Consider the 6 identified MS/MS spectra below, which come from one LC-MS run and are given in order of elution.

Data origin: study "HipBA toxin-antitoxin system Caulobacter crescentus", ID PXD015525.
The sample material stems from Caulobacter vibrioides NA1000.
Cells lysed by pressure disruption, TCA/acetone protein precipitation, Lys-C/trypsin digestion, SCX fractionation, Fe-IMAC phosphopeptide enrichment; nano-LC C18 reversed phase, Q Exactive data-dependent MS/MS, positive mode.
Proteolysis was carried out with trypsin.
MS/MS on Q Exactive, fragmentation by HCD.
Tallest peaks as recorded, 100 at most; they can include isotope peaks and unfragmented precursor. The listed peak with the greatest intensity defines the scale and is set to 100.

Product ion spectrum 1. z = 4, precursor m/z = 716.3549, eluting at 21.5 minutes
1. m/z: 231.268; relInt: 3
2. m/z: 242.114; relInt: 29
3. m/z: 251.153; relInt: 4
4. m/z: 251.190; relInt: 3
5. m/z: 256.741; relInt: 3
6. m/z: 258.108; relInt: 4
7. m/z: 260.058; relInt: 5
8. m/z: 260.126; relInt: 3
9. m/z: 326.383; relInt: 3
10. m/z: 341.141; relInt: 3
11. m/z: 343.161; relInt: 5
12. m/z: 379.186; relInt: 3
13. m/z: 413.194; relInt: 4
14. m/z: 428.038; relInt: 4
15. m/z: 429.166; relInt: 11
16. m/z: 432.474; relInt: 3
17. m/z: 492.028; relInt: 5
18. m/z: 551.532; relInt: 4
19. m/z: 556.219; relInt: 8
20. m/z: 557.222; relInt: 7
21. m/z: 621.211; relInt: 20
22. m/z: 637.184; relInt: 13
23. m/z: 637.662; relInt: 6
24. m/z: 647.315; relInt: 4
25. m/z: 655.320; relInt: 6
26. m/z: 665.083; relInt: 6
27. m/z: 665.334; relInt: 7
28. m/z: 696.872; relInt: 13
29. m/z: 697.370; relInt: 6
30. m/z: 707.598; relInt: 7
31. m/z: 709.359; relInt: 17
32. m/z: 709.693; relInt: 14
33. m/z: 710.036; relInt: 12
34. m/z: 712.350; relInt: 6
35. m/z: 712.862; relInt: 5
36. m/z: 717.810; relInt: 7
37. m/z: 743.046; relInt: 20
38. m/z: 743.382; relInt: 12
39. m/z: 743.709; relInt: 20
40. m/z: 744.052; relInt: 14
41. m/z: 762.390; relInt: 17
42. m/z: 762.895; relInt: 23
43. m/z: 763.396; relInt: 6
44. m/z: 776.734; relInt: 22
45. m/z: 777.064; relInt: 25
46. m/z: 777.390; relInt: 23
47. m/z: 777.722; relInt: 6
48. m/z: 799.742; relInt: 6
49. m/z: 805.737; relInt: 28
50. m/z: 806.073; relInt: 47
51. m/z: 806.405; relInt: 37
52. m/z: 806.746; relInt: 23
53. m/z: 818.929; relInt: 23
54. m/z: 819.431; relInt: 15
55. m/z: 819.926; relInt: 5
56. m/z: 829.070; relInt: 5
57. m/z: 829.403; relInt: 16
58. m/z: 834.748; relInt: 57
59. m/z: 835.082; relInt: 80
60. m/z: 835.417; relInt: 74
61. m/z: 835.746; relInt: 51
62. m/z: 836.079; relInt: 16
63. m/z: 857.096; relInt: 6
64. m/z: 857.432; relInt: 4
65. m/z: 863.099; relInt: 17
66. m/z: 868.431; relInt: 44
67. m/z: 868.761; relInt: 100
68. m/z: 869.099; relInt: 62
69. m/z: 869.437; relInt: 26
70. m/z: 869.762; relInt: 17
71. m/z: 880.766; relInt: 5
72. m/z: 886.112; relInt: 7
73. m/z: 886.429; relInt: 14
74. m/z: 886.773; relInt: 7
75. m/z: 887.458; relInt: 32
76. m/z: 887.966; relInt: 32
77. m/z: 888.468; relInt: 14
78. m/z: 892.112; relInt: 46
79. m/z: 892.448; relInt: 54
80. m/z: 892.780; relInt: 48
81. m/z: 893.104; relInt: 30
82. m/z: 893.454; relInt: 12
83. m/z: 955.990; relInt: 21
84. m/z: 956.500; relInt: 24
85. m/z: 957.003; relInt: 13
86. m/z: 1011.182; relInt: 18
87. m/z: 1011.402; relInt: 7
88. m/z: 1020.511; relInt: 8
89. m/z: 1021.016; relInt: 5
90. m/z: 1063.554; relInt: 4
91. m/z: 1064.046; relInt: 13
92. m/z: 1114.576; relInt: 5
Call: STATSSTTSQHHIMGVYNRAPLAFER (probable)
Modifications: none | Explained intensity: 72% | Neutral mass: 2861.390 Da
Annotated peaks: 868.761: y23^3+ isotope, 835.082: y22^3+ isotope, 835.417: y22^3+ 2nd isotope, 869.099: y23^3+ 2nd isotope, 834.748: y22^3+, 892.448: y24^3+ isotope, 835.746: y22^3+ 3rd isotope, 892.780: y24^3+ 2nd isotope, 806.073: y21^3+ isotope, 892.112: y24^3+, 868.431: y23^3+, 806.405: y21^3+ 2nd isotope, 887.966: y15^2+ isotope, 887.458: y15^2+, 242.114: b3-H2O, 805.737: y21^3+, 869.437: y23^3+ 3rd isotope, 777.064: y20^3+ isotope, 956.500: y16^2+ isotope, 818.929: y14^2+, 762.895: y13^2+ isotope, 806.746: y21^3+ 3rd isotope, 776.734: y20^3+, 955.990: y16^2+, 743.046: y19^3+, 762.390: y13^2+, 709.359: y18^3+, 819.431: y14^2+ isotope, 709.693: y18^3+ isotope, 888.468: y15^2+ 2nd isotope, 696.872: y12^2+, 957.003: y16^2+ 2nd isotope, 743.382: y19^3+ isotope, 697.370: y12^2+ isotope, 637.662: y16^3+, 763.396: y13^2+ 2nd isotope, 343.161: b4-H2O, 819.926: y14^2+ 2nd isotope, 1063.554: y18^2+, 260.126: b3

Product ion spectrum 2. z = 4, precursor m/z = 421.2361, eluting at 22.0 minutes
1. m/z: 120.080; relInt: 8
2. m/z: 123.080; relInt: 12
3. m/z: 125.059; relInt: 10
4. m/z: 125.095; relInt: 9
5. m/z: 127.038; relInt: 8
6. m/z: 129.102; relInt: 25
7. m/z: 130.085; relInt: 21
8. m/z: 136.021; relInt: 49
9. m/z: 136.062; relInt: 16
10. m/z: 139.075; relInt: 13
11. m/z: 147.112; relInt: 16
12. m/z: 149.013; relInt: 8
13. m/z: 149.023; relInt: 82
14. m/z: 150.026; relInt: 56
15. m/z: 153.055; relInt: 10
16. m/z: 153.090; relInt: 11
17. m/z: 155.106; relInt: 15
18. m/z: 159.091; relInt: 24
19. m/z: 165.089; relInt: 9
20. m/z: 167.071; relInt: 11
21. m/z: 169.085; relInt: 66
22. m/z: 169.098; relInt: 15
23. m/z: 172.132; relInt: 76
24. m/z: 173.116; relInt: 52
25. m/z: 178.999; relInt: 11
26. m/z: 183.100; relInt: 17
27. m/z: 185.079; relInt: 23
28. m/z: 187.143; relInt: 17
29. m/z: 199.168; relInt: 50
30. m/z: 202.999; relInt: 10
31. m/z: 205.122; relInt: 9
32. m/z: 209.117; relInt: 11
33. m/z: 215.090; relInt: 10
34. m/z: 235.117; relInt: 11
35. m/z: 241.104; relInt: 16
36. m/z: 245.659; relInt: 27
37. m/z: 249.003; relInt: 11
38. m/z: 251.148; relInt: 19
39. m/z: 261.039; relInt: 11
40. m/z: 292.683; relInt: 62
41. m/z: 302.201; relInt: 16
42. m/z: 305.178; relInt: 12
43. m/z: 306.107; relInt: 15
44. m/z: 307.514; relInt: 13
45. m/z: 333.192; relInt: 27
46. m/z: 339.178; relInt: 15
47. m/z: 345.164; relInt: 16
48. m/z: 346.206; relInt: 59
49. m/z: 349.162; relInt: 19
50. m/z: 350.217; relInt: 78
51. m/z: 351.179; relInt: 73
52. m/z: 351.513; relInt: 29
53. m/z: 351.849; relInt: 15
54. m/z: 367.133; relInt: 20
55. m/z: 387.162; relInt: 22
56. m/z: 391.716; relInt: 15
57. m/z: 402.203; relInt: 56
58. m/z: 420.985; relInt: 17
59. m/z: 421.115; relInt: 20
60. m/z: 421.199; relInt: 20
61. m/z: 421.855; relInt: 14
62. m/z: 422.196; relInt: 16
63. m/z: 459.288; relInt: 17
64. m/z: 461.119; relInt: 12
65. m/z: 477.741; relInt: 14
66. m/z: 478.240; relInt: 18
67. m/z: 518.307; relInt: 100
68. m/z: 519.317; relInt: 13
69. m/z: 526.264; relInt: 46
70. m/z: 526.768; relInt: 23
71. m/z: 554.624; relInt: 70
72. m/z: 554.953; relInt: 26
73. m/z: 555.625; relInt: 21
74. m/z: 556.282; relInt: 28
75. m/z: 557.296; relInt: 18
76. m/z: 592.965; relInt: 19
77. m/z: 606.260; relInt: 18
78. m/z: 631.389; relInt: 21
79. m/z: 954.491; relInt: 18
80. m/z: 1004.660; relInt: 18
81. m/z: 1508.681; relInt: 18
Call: VLHPALPGDAGHAIWK (probable)
Modifications: none | Explained intensity: 26% | Neutral mass: 1680.915 Da
Annotated peaks: 518.307: b5, 350.217: b3, 351.179: y10^3+, 526.264: y10^2+, 351.513: y10^3+ isotope, 333.192: y2, 129.102: y1-H2O, 159.091: W immonium, 526.768: y10^2+ isotope, 130.085: y1-NH3, 631.389: b6, 147.112: y1, 351.849: y10^3+ 2nd isotope, 391.716: y7^2+, 477.741: y9^2+

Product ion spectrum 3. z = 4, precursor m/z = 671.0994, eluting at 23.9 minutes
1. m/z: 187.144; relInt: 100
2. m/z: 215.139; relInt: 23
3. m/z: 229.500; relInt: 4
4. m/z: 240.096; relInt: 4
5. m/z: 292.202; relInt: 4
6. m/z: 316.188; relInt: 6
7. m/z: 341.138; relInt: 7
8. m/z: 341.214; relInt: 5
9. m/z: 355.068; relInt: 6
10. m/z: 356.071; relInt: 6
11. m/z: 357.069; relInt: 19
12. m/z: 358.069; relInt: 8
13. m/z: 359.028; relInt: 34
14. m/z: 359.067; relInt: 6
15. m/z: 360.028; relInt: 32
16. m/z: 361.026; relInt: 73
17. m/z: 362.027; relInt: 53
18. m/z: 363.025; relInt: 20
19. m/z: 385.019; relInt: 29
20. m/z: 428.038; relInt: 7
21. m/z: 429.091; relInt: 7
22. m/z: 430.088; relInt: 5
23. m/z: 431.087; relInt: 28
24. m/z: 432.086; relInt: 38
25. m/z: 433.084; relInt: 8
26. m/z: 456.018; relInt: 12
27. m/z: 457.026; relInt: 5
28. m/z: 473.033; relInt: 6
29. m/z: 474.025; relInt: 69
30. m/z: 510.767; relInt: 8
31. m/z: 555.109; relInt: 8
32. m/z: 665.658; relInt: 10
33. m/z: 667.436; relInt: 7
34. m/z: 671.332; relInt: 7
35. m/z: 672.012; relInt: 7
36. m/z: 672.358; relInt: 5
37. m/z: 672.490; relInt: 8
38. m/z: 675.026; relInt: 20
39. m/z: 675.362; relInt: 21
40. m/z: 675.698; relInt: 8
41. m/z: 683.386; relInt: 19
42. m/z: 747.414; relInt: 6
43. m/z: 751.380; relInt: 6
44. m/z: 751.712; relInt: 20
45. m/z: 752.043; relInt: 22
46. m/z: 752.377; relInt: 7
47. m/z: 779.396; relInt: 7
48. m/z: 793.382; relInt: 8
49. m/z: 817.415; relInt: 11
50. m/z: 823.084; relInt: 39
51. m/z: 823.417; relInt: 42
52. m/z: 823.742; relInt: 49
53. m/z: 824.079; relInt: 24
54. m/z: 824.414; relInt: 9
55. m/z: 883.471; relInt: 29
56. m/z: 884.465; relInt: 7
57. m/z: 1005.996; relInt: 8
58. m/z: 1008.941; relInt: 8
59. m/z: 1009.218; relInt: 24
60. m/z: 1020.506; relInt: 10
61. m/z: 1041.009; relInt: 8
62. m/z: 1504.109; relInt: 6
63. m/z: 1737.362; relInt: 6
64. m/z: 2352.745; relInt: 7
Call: TITLTAAHDGFTFTALHAEPEGPRK (probable)
Modifications: none | Explained intensity: 29% | Neutral mass: 2680.368 Da
Annotated peaks: 187.144: a2, 823.417: y23^3+ isotope, 823.084: y23^3+, 883.471: y8, 215.139: b2, 752.043: y21^3+ isotope, 751.712: y21^3+, 683.386: y6, 510.767: y9^2+, 1041.009: y19^2+, 752.377: y21^3+ 2nd isotope, 316.188: b3

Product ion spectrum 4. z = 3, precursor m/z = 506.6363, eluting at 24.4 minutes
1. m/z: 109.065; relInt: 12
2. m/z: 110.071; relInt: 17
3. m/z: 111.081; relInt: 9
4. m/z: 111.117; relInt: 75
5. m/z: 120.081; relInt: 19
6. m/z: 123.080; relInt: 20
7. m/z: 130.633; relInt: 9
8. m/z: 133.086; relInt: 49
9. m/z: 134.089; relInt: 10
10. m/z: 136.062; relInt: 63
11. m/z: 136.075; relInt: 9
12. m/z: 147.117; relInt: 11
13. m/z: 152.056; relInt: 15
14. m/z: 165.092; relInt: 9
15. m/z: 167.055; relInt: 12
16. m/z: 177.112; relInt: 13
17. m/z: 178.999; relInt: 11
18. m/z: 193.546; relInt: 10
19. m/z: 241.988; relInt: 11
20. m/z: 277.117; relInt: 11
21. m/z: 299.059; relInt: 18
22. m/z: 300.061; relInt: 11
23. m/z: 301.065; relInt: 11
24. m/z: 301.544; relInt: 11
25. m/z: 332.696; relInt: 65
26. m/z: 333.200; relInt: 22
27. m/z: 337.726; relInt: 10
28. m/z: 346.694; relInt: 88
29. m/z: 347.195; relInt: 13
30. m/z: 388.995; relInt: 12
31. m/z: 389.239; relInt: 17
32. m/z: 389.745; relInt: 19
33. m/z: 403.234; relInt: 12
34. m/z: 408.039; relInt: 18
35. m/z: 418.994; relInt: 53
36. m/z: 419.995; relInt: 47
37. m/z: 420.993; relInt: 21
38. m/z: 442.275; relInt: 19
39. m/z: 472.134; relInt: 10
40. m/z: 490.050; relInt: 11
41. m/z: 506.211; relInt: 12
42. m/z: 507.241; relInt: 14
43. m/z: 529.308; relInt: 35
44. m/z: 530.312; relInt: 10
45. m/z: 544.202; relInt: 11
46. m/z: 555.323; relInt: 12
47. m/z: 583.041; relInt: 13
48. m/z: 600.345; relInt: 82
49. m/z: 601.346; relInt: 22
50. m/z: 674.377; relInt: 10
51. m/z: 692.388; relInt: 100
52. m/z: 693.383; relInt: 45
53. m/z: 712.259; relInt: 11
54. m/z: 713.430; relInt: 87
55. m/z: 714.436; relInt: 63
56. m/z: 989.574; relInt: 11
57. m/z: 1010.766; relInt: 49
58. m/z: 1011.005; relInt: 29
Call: GLRLDHILASPGLR (probable)
Modifications: none | Explained intensity: 39% | Neutral mass: 1516.887 Da
Annotated peaks: 692.388: b6, 346.694: b6^2+, 713.430: y7, 600.345: y6, 714.436: y7 isotope, 529.308: y5, 601.346: y6 isotope, 442.275: y4, 110.071: H immonium, 347.195: b6^2+ isotope, 555.323: b5, 403.234: b7^2+, 989.574: b9, 674.377: b6-H2O, 530.312: y5 isotope

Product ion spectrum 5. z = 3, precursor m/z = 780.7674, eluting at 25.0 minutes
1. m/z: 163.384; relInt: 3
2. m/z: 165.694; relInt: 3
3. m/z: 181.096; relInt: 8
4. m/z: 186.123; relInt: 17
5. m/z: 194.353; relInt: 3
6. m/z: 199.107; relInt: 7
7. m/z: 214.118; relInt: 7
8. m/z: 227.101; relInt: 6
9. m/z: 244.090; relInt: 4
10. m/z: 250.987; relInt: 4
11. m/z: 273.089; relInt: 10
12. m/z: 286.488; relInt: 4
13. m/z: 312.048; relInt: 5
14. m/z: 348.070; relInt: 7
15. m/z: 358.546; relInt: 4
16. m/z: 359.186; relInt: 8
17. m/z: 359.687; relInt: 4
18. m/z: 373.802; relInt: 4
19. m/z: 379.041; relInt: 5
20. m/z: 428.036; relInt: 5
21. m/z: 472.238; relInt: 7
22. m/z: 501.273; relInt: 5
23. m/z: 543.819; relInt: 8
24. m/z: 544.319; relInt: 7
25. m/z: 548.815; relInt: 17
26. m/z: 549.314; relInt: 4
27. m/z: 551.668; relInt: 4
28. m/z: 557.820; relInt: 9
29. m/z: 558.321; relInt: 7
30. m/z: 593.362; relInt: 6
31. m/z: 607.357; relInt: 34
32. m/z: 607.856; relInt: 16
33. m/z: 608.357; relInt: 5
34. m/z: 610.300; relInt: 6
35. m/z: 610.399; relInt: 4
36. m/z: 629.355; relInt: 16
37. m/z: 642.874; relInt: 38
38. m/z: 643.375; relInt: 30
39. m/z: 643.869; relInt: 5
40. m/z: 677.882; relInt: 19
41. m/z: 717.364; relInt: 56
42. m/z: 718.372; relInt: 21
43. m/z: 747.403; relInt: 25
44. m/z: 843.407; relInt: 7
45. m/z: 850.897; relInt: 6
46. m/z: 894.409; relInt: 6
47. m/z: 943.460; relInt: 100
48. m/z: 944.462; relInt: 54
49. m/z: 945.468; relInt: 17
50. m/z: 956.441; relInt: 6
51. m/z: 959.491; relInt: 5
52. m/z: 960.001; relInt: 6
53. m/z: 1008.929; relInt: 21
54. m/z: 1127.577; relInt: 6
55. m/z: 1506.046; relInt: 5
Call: NVTLVLHHSLVALPEPGYQPR (probable)
Modifications: none | Explained intensity: 68% | Neutral mass: 2339.280 Da
Annotated peaks: 943.460: y8, 717.364: y6, 944.462: y8 isotope, 642.874: b12^2+, 607.357: b11^2+, 643.375: b12^2+ isotope, 718.372: y6 isotope, 945.468: y8 2nd isotope, 548.815: b10-H2O^2+, 186.123: a2, 607.856: b11^2+ isotope, 557.820: b10^2+, 359.186: y6^2+, 199.107: internal PE-CO, 214.118: b2, 558.321: b10^2+ isotope, 472.238: y8^2+, 227.101: internal PE, 1127.577: y10, 608.357: b11^2+ 2nd isotope, 501.273: b9^2+, 359.687: y6^2+ isotope, 549.314: b10-H2O^2+ isotope

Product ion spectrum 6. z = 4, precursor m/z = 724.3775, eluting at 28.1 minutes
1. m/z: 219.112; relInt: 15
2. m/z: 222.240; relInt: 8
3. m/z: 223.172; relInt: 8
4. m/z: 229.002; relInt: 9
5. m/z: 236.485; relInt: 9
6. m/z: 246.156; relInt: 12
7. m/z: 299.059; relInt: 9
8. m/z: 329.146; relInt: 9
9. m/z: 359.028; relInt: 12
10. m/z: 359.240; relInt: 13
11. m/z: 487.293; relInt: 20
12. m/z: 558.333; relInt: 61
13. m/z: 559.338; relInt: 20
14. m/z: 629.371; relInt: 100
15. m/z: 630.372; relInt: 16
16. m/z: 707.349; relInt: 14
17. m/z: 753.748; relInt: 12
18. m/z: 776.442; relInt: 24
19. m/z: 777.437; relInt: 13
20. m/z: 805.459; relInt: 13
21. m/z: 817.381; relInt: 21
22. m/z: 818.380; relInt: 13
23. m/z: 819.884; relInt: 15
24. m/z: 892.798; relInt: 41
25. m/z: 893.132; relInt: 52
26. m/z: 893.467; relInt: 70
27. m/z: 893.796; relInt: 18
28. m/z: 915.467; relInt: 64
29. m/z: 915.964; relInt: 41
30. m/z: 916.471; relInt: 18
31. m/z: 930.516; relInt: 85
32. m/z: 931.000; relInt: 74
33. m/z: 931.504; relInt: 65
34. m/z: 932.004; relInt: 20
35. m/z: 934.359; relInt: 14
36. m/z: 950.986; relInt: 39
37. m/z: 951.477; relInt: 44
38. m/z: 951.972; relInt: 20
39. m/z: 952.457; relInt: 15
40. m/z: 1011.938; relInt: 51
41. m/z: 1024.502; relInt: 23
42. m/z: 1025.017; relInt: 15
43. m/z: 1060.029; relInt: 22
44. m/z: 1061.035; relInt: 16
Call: AFPPHDIEQPVFRPVTSEAFAAQLAR (probable)
Modifications: none | Explained intensity: 50% | Neutral mass: 2893.481 Da
Annotated peaks: 629.371: y6, 930.516: y17^2+, 893.467: y24^3+ 2nd isotope, 558.333: y5, 893.132: y24^3+ isotope, 892.798: y24^3+, 950.986: b17-H2O^2+, 776.442: y7, 1024.502: b18^2+, 1060.029: b19^2+, 487.293: y4, 559.338: y5 isotope, 893.796: y24^3+ 3rd isotope, 630.372: y6 isotope, 219.112: b2, 359.240: y3, 246.156: y2